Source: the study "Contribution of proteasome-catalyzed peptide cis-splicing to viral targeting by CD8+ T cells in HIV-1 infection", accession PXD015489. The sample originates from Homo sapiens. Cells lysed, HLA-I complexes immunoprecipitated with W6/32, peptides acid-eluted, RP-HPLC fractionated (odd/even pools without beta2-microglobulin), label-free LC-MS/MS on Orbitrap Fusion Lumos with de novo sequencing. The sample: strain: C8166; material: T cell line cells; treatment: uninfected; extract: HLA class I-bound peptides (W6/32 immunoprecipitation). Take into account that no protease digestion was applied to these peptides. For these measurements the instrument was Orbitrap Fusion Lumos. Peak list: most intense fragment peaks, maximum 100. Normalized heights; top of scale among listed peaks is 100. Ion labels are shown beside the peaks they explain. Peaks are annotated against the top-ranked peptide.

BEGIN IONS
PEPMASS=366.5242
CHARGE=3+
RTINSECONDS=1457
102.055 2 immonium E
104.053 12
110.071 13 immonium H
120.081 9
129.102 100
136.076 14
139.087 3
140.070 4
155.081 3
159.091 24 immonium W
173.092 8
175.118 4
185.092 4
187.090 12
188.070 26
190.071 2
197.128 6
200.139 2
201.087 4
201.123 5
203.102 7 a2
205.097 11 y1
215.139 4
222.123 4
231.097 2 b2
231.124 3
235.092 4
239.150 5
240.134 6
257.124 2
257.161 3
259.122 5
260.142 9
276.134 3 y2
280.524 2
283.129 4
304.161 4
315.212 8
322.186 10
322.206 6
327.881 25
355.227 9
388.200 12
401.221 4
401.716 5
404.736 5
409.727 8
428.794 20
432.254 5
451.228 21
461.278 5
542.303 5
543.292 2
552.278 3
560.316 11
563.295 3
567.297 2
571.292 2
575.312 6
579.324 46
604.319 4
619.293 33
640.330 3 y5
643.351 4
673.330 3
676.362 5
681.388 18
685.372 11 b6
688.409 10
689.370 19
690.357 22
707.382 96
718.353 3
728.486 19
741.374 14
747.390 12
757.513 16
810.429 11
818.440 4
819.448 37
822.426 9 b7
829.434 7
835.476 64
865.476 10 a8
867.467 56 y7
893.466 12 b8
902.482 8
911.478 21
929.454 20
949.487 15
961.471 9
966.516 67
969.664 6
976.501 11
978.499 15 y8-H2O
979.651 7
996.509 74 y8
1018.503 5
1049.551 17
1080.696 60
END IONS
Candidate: TEARARHAW
Match confidence: 99%
Other contenders: n/a
Elemental formula: C47H72N18O13 | Calculated mass: 1096.5526 Da | Explained intensity: 18% | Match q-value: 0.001 | Taxon: Homo sapiens | Observed mass: 1096.551 Da | Residues whose order the peaks leave open: A3-R4, A5-R6